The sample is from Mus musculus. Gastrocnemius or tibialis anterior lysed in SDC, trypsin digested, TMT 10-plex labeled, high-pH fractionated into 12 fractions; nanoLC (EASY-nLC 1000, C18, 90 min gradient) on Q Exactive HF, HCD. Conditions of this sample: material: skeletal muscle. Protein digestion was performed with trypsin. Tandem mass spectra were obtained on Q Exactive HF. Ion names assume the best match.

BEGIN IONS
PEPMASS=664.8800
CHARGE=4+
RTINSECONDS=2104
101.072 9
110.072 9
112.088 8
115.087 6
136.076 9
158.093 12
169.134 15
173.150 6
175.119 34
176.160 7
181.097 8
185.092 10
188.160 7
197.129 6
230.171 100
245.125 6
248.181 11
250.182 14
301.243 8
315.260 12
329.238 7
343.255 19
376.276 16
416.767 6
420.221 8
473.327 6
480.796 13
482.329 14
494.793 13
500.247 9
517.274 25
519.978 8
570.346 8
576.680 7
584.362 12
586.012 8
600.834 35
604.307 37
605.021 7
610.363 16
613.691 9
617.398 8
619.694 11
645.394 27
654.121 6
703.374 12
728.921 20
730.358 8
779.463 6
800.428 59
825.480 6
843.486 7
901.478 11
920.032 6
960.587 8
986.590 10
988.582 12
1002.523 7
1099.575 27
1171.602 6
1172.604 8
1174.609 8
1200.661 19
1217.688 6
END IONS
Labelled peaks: 175.12 (y1), 420.22 (y4), 517.27 (y5), 604.31 (y6), 703.37 (y7), 800.43 (y8), 901.48 (y9), 1002.52 (y10), 1099.58 (y11), 728.92 (y12^2), 343.26 (b1), 250.18 (b2^2), 988.58 (b6), 494.79 (b6^2), 1200.66 (b8), 600.83 (b8^2), 779.46 (b9^2), 519.98 (b9^3), 586.01 (b11^3), 619.69 (b12^3), 158.09 (y1-NH3), 245.13 (y2-NH3), 500.25 (y5-NH3), 482.33 (b2-NH3), 645.39 (b3-NH3), 920.03 (b12-H2O^2), 315.26 (a1), 960.59 (a6), 169.13 (int(PV-CO)), 185.09 (int(SP)), 197.13 (int(PV)), 570.35 (int(PDK[+229.1629])), 101.07 (immonium Q), 112.09 (immonium R-NH3), 136.08 (immonium Y), 230.17 (intact tag)
Proposed sequence: [+229.1629]-LRYPTQPDK[+229.1629]PTTPVSPSASR
Certainty: 99%
Modifications: a TMT 6/10/11-plex tag on the N-terminus and a TMT 6/10/11-plex tag on K9 | Chemical formula: C112[13C]8H196N30[15N]2O35 | Calculated mass: 2655.4750 Da | Precursor error: +6.0 ppm | Matched intensity: 73% | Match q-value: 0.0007 | Order not fixed by the main ion series: Y3-Q6, P7-D8, S17-S19